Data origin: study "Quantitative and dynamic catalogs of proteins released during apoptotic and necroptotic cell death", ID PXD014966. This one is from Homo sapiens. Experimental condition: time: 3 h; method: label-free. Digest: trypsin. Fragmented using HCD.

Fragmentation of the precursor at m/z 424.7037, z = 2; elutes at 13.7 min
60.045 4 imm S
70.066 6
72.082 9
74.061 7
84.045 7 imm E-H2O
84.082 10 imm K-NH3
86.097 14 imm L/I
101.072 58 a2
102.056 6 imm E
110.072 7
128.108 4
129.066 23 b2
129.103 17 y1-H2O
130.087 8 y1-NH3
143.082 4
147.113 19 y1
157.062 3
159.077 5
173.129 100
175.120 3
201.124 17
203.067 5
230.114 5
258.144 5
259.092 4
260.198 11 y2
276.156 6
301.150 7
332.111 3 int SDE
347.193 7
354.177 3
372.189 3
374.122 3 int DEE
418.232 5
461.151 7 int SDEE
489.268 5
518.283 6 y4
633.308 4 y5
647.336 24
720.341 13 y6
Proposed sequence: GASDEEIK
Reliability: 99%
Modifications: none; Calculated mass: 847.3923 Da; Backbone bonds with an ion: 5 of 7; Protein match: DnaJ homolog subfamily B member 1 (DNAJB1, P25685); Position in protein: 14-21; Observed mass: 847.393 Da; Residues whose order the peaks leave open: G1-A2